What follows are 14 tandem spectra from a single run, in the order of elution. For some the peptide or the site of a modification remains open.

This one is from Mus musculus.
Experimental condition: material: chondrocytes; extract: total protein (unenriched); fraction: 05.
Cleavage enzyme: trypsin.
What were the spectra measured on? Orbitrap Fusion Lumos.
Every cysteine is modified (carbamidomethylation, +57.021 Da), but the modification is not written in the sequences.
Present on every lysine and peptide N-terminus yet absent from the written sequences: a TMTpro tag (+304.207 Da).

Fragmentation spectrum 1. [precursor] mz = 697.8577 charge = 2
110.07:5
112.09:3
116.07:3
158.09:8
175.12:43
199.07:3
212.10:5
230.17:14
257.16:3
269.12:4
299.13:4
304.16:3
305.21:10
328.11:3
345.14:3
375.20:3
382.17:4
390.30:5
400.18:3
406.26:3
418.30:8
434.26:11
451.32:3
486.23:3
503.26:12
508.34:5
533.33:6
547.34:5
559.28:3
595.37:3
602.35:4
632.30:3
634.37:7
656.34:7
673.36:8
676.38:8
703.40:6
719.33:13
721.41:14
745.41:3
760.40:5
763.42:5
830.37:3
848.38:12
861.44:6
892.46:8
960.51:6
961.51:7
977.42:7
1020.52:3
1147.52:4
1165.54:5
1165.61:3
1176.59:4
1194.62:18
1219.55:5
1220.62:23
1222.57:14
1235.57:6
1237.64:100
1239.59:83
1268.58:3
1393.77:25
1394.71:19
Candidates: {"IEESEQAER": 0.75}
Precursor neutral mass: 1393.701 Da
Fragment ions: 175.12: y1, 1394.71: p, 719.33: y6, 503.26: y4, 848.38: y7, 305.21: whole tag, 676.38: b3, 892.46: b5, 418.30: b1, 158.09: y1-NH3, 977.42: y8, 763.42: b4, 390.30: a1, 547.34: b2, 375.20: y3, 112.09: Imm-R-NH3, 304.16: y2, 1020.52: b6, 345.14: int. SEQ, 632.30: y5, 486.23: y4-NH3, 830.37: y7-H2O, 745.41: b4-H2O

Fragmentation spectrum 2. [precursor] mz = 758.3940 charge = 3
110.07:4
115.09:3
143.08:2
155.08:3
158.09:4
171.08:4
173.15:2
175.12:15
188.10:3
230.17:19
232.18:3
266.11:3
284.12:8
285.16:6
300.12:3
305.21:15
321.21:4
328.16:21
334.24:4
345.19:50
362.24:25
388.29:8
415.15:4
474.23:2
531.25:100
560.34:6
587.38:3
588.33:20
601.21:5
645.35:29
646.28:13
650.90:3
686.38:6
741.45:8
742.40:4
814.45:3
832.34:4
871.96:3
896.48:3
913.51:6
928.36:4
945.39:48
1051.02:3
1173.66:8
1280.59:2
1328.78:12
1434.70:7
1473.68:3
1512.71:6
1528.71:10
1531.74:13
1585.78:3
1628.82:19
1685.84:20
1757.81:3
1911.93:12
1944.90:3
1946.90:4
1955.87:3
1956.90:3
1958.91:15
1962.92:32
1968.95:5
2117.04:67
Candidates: {"GPEGPPGKP[Oxidation]GEDGEP[Oxidation]GR": 0.75}
Precursor neutral mass: 2272.160 Da
Fragment ions: 531.25: y5, 345.19: y3, 945.39: y9, 645.35: b4, 362.24: b1, 328.16: y3-NH3, 588.33: b3, 1685.84: y14, 1628.82: y13, 305.21: whole tag, 175.12: y1, 646.28: y6, 1911.93: y16, 1328.78: b8, 284.12: int. PEG, 1434.70: y11, 560.34: a3, 601.21: int. P[Oxidation]GEDGE, 334.24: a1, 171.08: int. P[Oxidation]G, 832.34: y8, 928.36: y9-NH3, 158.09: y1-NH3, 742.40: b5, 415.15: int. P[Oxidation]GED, 896.48: b7, 871.96: b12(2+), 587.38: int. PGK, 155.08: int. GP, 266.11: int. PEG-H2O, 300.12: int. P[Oxidation]GE, 814.45: b11(2+), 143.08: int. P[Oxidation]G-CO, 474.23: y4

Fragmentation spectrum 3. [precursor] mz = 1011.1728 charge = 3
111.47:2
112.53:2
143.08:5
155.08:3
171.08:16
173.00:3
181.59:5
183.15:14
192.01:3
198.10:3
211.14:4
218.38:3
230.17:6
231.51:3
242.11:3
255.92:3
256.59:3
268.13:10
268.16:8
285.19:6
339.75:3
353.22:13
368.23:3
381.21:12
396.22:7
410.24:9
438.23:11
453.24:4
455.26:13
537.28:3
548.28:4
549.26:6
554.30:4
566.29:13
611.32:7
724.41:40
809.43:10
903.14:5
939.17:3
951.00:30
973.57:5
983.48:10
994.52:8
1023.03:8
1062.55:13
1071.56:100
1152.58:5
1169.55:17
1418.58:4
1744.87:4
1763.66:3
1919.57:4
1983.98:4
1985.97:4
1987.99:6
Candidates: {"MDCFSVETNLPLPAGDANTN[Deamidated]QK": 0.25, "MDCFSVETNLPLPAGDAN[Deamidated]TNQK": 0.25, "FNEALDIM[Oxidation]NRAVSSNVGAYMQPGAR": 0.05}
Precursor neutral mass: 3030.497 Da
Fragment ions (first sequence): 994.52: y16(2+), 1152.58: y8, 548.28: y7(2+)

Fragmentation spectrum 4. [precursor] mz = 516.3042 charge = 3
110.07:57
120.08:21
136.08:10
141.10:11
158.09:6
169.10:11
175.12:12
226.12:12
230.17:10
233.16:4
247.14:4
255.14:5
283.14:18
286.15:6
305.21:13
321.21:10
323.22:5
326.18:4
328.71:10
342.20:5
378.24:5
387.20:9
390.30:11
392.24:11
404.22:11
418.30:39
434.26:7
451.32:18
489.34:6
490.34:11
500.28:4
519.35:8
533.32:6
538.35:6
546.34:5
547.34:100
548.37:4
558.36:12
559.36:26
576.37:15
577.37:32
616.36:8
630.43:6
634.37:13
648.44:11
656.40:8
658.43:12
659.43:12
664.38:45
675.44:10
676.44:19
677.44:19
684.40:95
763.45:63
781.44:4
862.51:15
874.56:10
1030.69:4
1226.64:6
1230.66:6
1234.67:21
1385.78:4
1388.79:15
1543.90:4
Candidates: {"LEHVVFLTGAR picked at isotope +1": 0.90}
Mods: only the fixed ones | Calculated monoisotopic mass: 1544.9000 Da | Explained intensity: 54% | Backbone bonds with an ion: 7 of 10 | Precursor neutral mass: 1545.891 Da (M+1 peak)
Fragment ions: 547.34: b2, 684.40: b3, 763.45: y7, 110.07: Imm-H, 664.38: y6, 418.30: b1, 120.08: Imm-F, 862.51: y8, 305.21: whole tag, 175.12: y1, 390.30: a1, 404.22: y4, 392.24: b4(2+), 387.20: y4-NH3, 519.35: a2, 656.40: a3, 158.09: y1-NH3, 286.15: y3-NH3, 247.14: int. VF

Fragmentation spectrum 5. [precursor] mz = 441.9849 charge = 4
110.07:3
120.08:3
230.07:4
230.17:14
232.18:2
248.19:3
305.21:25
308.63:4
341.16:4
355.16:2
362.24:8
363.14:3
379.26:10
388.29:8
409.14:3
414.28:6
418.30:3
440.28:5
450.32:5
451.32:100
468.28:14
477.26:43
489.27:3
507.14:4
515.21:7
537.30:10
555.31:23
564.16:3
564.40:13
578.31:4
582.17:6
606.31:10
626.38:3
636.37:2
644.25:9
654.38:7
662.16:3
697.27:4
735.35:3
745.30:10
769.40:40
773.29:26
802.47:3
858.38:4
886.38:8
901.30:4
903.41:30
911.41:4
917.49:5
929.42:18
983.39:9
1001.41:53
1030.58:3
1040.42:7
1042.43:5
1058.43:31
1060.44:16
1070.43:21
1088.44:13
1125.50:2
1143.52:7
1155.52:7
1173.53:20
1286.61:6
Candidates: {"GDEELDSLIK with a calcium ion in place of two protons (+37.947 Da); the site is not settled": 0.90}
Precursor neutral mass: 1763.910 Da
Fragment ions: 451.32: y1, 1001.41: b6, 477.26: b2, 773.29: b4, 305.21: whole tag, 1070.43: b7-H2O, 1060.44: a7, 564.40: y2, 1088.44: b7, 745.30: a4, 606.31: b3, 983.39: b6-H2O, 362.24: b1, 886.38: b5, 858.38: a5, 578.31: a3

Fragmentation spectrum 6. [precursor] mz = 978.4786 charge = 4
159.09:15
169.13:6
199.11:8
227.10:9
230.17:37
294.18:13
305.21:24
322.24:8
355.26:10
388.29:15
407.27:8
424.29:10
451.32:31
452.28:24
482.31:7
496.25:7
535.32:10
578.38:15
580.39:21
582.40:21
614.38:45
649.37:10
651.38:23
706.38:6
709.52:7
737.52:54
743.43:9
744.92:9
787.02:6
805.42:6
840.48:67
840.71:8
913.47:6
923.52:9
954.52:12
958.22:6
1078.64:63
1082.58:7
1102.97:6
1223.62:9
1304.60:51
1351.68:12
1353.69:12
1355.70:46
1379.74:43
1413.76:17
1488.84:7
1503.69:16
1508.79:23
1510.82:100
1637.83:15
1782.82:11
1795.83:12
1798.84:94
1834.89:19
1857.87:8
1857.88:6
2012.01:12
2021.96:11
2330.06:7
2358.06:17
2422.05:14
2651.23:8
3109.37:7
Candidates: {"KPEDWDEEM[Oxidation]DGEWEPPVIQNPEYK with a sodium ion in place of a proton (+21.982 Da) (unlocalised)": 0.85}
Precursor neutral mass: 3909.885 Da
Fragment ions: 840.48: y4, 1078.64: b4, 737.52: b1, 614.38: y2, 1379.74: b6, 451.32: y1, 305.21: whole tag, 1508.79: b7, 1637.83: b8, 159.09: Imm-W, 294.18: int. PPV, 2012.01: y14, 954.52: y5, 2021.96: b12-CH4SO, 535.32: int. PPVIQ, 649.37: int. PPVIQN, 744.92: y10(2+), 743.43: y3, 407.27: int. PPVI, 482.31: b3(2+), 1488.84: y10, 709.52: a1, 1082.58: y6, 913.47: y12(2+)

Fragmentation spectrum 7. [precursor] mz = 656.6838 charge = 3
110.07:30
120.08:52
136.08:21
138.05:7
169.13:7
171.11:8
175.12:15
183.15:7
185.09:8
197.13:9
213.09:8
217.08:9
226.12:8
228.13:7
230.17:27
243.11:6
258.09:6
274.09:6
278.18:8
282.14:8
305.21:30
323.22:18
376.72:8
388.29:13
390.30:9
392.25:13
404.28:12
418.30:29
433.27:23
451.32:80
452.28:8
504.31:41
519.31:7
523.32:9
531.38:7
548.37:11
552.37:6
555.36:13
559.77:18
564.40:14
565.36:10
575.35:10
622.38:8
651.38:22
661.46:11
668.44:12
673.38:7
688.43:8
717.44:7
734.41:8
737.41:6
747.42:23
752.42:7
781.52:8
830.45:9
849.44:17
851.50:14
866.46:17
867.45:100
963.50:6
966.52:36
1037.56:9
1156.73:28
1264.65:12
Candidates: {"QAFTDVATGSLGQGLGAA": 0.90}
Mods: only the fixed ones | Calculated monoisotopic mass: 1967.0285 Da | Explained intensity: 36% | Backbone bonds with an ion: 7 of 17 | Precursor neutral mass: 1967.030 Da | Specificity: one end was not made by the enzyme
Fragment ions: 867.45: b5, 120.08: Imm-F, 504.31: b2, 966.52: b6, 305.21: whole tag, 433.27: b1, 651.38: b3, 849.44: b5-H2O, 1264.65: b10-H2O, 1037.56: b7, 734.41: b4-H2O, 752.42: b4, 228.13: int. GLG, 243.11: int. GQG

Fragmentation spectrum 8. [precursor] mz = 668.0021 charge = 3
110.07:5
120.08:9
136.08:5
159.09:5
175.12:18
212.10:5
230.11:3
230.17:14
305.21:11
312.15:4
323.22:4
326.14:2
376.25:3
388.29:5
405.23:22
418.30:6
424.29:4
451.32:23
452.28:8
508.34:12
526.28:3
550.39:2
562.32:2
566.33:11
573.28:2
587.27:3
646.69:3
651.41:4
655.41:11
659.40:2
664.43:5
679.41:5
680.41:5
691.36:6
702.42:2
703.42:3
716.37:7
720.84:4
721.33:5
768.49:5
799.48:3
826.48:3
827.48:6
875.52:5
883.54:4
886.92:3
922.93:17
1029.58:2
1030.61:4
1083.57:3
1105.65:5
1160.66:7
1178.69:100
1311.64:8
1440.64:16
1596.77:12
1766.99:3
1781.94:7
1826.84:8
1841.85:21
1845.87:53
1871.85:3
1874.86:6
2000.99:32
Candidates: {"GAEEMETVIPVDVMR with a sodium ion in place of a proton (+21.982 Da) (unlocalised)": 0.40}
Precursor neutral mass: 2000.984 Da
Fragment ions: 405.23: y3, 175.12: y1, 305.21: whole tag, 1311.64: y11, 716.37: y6, 691.36: b4, 720.84: y12(2+), 562.32: b3, 1029.58: y9

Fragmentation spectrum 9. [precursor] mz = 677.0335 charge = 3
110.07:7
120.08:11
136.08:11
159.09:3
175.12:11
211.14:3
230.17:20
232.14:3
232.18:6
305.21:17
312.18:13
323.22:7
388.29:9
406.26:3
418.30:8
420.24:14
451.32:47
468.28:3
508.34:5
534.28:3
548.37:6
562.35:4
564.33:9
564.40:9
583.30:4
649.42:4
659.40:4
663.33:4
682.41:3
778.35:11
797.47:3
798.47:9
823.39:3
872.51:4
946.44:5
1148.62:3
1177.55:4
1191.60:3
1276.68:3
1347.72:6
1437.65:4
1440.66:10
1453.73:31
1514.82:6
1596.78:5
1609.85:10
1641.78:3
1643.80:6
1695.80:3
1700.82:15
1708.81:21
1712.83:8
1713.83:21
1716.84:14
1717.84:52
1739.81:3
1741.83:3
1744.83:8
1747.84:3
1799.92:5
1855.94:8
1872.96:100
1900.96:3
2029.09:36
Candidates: {"DYVAQFEASALGK and a sodium ion in place of a proton (+21.982 Da), position not fixed by the fragments": 0.90}
Precursor neutral mass: 2028.079 Da
Fragment ions: 451.32: y1, 2029.09: p, 305.21: whole tag, 420.24: b1, 120.08: Imm-F, 136.08: Imm-Y, 1609.85: y12, 1347.72: y10, 508.34: y2, 583.30: b2, 1148.62: y8, 1276.68: y9

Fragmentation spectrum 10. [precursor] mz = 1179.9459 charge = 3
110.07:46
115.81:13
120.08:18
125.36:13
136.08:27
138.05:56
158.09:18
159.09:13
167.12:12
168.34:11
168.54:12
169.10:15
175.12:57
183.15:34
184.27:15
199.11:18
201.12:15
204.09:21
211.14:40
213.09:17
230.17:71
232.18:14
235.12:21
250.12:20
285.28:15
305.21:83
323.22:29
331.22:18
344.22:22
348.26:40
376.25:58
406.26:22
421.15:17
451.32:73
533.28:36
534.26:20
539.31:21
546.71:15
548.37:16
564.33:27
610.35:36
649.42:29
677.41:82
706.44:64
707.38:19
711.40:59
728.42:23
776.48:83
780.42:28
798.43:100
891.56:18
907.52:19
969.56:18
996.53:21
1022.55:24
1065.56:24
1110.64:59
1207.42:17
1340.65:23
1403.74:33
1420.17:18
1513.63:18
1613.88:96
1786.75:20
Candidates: {"AYATSPTSITVTWETPLSGN[Deamidated]GEIQNYK": 0.85}
Mods: deamidation on N20 | Calculated monoisotopic mass: 3536.8172 Da | Explained intensity: 30% | Backbone bonds with an ion: 8 of 26 | Precursor neutral mass: 3536.816 Da
Fragment ions: 798.43: b5, 305.21: whole tag, 451.32: y1, 711.40: b4, 376.25: b1, 348.26: a1, 610.35: b3, 780.42: b5-H2O, 136.08: Imm-Y, 1065.56: b8-H2O, 728.42: y3, 996.53: b7, 539.31: b2, 159.09: Imm-W

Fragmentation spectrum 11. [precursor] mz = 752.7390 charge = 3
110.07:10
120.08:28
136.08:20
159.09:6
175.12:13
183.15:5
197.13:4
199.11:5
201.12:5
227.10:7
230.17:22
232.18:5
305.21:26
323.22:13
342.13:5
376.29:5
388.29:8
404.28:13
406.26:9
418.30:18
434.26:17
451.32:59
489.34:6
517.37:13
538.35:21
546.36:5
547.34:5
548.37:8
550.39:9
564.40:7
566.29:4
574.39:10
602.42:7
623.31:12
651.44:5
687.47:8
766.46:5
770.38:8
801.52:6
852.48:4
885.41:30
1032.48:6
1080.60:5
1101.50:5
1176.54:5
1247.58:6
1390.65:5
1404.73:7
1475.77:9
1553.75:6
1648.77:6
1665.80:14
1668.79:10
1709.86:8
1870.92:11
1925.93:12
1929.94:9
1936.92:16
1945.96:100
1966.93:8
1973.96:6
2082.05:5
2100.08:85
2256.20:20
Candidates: {"EISFAYEVLSNPEK and a sodium ion in place of a proton (+21.982 Da), position not fixed by the fragments": 0.40}
Precursor neutral mass: 2255.195 Da
Fragment ions: 451.32: y1, 120.08: Imm-F, 305.21: whole tag, 2256.20: p, 136.08: Imm-Y, 434.26: b1, 1475.77: y10, 406.26: a1, 1709.86: y12, 1404.73: y9, 547.34: b2, 852.48: b5

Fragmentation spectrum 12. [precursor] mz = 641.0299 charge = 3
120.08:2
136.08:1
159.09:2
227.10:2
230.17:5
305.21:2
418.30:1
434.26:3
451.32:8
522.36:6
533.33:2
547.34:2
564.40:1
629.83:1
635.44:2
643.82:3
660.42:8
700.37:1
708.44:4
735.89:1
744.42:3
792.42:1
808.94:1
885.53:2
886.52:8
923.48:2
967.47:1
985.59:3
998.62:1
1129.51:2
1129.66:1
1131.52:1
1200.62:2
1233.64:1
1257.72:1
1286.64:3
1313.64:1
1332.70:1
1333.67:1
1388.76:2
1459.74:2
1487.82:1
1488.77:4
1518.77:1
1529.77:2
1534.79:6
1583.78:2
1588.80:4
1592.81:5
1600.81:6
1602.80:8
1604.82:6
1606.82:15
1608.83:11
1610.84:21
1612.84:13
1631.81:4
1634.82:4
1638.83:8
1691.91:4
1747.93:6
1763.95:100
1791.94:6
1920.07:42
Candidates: {"EVMQMLVELAK with a sodium ion in place of a proton (+21.982 Da); the site is not settled": 0.40}
Precursor neutral mass: 1920.068 Da
Fragment ions: 451.32: y1, 522.36: y2, 434.26: b1, 744.42: y10(2+), 1286.64: b8, 305.21: whole tag, 1388.76: y9, 635.44: y3, 533.33: b2, 885.53: y5, 792.42: b4, 1129.66: y7, 1257.72: y8, 998.62: y6, 1487.82: y10

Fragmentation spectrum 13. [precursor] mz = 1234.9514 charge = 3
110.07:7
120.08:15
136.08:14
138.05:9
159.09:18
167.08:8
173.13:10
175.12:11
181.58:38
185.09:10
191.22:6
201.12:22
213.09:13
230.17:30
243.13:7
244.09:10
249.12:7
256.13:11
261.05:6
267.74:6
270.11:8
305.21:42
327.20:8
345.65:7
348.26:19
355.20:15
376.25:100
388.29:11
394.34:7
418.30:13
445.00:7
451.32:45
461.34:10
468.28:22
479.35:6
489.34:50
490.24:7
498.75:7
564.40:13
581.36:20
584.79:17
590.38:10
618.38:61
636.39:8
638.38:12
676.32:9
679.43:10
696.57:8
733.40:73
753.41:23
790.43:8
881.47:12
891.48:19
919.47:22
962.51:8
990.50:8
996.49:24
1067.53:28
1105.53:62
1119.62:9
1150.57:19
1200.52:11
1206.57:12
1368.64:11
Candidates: {"YLGDQDATMSILDISMMTGFSPDVEDLK picked at isotope +2": 0.90}
Mods: only the fixed ones | Calculated monoisotopic mass: 3699.8219 Da | Explained intensity: 27% | Backbone bonds with an ion: 11 of 27 | Precursor neutral mass: 3701.832 Da (M+2 peak)
Fragment ions: 451.32: y1, 305.21: whole tag, 1067.53: b7, 996.49: b6, 753.41: b4, 468.28: b1, 581.36: b2, 1150.57: b8-H2O, 120.08: Imm-F, 136.08: Imm-Y, 564.40: y2, 881.47: b5, 638.38: b3, 1368.64: b10-H2O, 679.43: y3, 1119.62: y7

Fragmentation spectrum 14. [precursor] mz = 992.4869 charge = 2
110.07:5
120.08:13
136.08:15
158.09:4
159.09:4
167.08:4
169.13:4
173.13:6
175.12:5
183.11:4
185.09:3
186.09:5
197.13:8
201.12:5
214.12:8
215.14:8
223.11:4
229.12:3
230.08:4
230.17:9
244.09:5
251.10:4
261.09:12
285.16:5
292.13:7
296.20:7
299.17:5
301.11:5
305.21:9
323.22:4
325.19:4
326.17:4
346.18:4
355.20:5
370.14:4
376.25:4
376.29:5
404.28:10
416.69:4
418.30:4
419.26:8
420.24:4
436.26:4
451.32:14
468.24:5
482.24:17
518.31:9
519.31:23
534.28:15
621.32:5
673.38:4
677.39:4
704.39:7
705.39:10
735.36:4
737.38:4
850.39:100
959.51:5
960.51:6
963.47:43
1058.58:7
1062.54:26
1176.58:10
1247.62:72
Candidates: {"NN[Deamidated]SNDIVNAIMELTM": 0.55, "N[Deamidated]NSNDIVNAIMELTM": 0.45}
Precursor neutral mass: 1982.959 Da
Fragment ions (first sequence): 850.39: b5, 1247.62: b9, 963.47: b6, 1062.54: b7, 534.28: b2, 261.09: int. ME, 1176.58: b8, 305.21: whole tag, 419.26: b1, 215.14: int. LT, 197.13: int. LT-H2O, 214.12: int. VN, 186.09: int. NA, 299.17: int. NAI, 285.16: int. VNA, 621.32: b3, 201.12: int. DI-CO, 346.18: y3-H2O, 251.10: y2, 735.36: b4, 230.08: int. ND, 158.09: int. NA-CO, 229.12: int. DI